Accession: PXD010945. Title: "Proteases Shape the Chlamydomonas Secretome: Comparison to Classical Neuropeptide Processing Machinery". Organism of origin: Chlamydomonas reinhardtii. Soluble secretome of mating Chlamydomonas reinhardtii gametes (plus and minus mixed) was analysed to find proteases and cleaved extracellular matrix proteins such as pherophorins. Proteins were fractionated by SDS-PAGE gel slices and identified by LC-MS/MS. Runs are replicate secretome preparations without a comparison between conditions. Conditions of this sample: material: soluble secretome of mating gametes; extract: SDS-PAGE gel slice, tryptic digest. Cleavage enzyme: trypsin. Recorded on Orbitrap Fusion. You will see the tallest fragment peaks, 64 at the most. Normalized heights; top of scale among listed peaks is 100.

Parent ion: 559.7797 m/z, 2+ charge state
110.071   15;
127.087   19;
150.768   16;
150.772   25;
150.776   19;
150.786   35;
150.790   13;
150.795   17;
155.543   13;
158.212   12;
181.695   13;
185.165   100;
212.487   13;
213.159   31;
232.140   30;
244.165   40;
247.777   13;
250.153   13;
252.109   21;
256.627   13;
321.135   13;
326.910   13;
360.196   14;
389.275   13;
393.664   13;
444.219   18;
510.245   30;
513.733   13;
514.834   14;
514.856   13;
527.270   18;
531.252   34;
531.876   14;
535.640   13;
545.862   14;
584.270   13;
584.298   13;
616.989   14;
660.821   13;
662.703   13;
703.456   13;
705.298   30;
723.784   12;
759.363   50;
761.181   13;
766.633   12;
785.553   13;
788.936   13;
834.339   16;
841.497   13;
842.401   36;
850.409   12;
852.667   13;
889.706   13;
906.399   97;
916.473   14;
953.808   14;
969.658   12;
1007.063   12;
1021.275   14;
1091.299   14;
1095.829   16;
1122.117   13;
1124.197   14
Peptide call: VIM[Oxidation]SGNQEPK
Certainty: 90%
Not ruled out: none
Mods: oxidation on M3 | Elemental formula: C46H79N13O17S | Theoretical neutral mass: 1117.5438 Da | Bond coverage: 4 of 9 | Protein match: CR084 protein (CHLRE_10g458550v5, Q84X70) | Protein positions: 92-101 | Protein's organism: Chlamydomonas reinhardtii | Observed mass: 1117.545 Da | Residues whose order the peaks leave open: S4-E8, P9-K10
Explained peaks:
110.071   15 [unassigned];
127.087   19 [unassigned];
150.768   16 [unassigned];
150.772   25 [unassigned];
150.776   19 [unassigned];
150.786   35 [unassigned];
150.790   13 [unassigned];
150.795   17 [unassigned];
155.543   13 [unassigned];
158.212   12 [unassigned];
181.695   13 [unassigned];
185.165   100 [a2];
212.487   13 [unassigned];
213.159   31 [b2];
232.140   30 [unassigned];
244.165   40 [y2];
247.777   13 [unassigned];
250.153   13 [unassigned];
252.109   21 [unassigned];
256.627   13 [unassigned];
321.135   13 [unassigned];
326.910   13 [unassigned];
360.196   14 [b3];
389.275   13 [unassigned];
393.664   13 [unassigned];
444.219   18 [unassigned];
510.245   30 [y9^2];
513.733   13 [unassigned];
514.834   14 [unassigned];
514.856   13 [unassigned];
527.270   18 [unassigned];
531.252   34 [unassigned];
531.876   14 [unassigned];
535.640   13 [unassigned];
545.862   14 [unassigned];
584.270   13 [unassigned];
584.298   13 [unassigned];
616.989   14 [unassigned];
660.821   13 [unassigned];
662.703   13 [unassigned];
703.456   13 [unassigned];
705.298   30 [unassigned];
723.784   12 [unassigned];
759.363   50 [y7];
761.181   13 [unassigned];
766.633   12 [unassigned];
785.553   13 [unassigned];
788.936   13 [unassigned];
834.339   16 [unassigned];
841.497   13 [unassigned];
842.401   36 [y8-CH4SO];
850.409   12 [unassigned];
852.667   13 [unassigned];
889.706   13 [unassigned];
906.399   97 [y8];
916.473   14 [unassigned];
953.808   14 [unassigned];
969.658   12 [unassigned];
1007.063   12 [unassigned];
1021.275   14 [unassigned];
1091.299   14 [unassigned];
1095.829   16 [unassigned];
1122.117   13 [unassigned];
1124.197   14 [unassigned]